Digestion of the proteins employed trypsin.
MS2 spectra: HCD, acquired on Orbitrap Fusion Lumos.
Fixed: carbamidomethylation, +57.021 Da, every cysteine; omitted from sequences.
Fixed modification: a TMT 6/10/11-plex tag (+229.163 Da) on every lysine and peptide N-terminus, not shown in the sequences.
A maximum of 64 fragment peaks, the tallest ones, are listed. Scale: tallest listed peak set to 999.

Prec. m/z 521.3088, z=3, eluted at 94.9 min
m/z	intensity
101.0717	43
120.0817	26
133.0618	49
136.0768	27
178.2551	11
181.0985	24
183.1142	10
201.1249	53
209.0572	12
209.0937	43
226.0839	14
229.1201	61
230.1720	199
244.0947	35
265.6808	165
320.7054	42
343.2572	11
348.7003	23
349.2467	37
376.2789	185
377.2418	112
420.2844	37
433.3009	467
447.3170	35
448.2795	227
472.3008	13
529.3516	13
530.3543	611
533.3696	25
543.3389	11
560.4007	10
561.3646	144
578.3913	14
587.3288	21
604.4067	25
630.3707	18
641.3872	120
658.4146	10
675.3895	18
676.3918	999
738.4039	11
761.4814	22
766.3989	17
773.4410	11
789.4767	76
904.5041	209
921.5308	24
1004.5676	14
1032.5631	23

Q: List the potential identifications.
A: {"FALDIDQPGK": "99%"}

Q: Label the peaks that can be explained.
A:
b4: 676.3918
y3: 530.3543
y2: 433.3009
b2: 448.2795
b6: 904.5041
tag ion: 230.1720
y1: 376.2789
y3 2+: 265.6808
b3: 561.3646
y4-NH3: 641.3872
b1: 377.2418
b5: 789.4767
int. LD: 229.1201
int. LD-CO: 201.1249
imm(Q): 101.0717
a1: 349.2467
a2: 420.2844
int. DQ: 244.0947
imm(F): 120.0817
a3: 533.3696
b7: 1032.5631
a5: 761.4814
a7: 1004.5676
y5: 773.4410
y4: 658.4146

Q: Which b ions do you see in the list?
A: b1, b2, b3, b4, b5, b6 and b7.

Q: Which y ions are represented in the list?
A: y1, y2, y3, y4 and y5.

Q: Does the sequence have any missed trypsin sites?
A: None.

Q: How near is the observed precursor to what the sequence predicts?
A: Theoretical m/z = 521.3045, thus error = +8.2 ppm.